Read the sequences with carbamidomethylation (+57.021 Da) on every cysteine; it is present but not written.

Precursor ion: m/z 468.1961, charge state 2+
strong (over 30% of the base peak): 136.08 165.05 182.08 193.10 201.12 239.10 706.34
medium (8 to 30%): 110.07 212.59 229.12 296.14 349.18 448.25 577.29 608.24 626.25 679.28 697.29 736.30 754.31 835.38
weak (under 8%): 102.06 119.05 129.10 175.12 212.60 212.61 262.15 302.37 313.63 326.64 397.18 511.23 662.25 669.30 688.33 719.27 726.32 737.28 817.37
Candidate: TGHTNDAGY, probability 0.99
Mods: none | Theoretical neutral mass: 934.3781 Da | Mass error: -0.5 ppm | Neutral mass: 934.378 Da | Stretches of unproven order: T1-H3
Labelled peaks:
mz,ion
182.08,y1
239.10,y2
296.14,b3
397.18,b4
511.23,b5
626.25,b6
313.63,b6^2
697.29,b7
754.31,b8
608.24,b6-H2O
679.28,b7-H2O
736.30,b8-H2O
737.28,b8-NH3
669.30,a7
726.32,a8
110.07,immonium H
136.08,immonium Y

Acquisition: The sample analysed here came from Legionella pneumophila. The digestion used trypsin. The instrument was Q Exactive, and the fragmentation method was HCD.